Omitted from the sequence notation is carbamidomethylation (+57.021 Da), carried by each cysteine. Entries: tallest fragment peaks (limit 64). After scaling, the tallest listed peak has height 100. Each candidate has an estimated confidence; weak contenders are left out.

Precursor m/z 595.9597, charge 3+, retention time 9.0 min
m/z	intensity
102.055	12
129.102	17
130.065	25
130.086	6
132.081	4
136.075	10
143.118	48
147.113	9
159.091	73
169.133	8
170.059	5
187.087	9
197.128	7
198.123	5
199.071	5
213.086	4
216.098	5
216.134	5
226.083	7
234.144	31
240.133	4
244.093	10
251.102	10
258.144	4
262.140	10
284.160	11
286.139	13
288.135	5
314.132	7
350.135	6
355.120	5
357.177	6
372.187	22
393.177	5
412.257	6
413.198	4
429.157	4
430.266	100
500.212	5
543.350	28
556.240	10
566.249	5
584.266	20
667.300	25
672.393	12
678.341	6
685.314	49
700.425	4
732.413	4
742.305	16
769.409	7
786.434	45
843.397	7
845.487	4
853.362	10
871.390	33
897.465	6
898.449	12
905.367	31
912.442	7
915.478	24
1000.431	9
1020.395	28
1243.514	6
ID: KQDPDTWENELPVSK
Confidence in the match: 99%
Modifications: none; Mass error: -0.5 ppm; Intensity explained: 68%; Bonds covered: 10 of 14; Precursor neutral mass: 1784.857 Da
Peak labels: imm(E) (102.06), y1-H2O (129.10), y1-NH3 (130.09), y1 (147.11), imm(W) (159.09), internal PV-CO (169.13), internal PV (197.13), internal DP (213.09), internal QD-CO (216.10), y2-H2O (216.13), y2 (234.14), b2-NH3 (240.13), internal QD (244.09), internal PVS (284.16), internal TW (288.14), internal PDT (314.13), internal NEL (357.18), b3 (372.19), y4-H2O (412.26), internal DPDT (429.16), y4 (430.27), internal PDTW (500.21), y5 (543.35), b5 (584.27), b6-H2O (667.30), y6 (672.39), b6 (685.31), y7-NH3 (769.41), y7 (786.43), a7 (843.40), b7 (871.39), y8-H2O (897.47), y8-NH3 (898.45), y8 (915.48), b8 (1000.43), b10 (1243.51)

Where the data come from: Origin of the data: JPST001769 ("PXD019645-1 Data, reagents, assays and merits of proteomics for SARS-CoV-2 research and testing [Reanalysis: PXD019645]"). Enzyme used for proteolysis: trypsin. The instrument used was Orbitrap Fusion Lumos.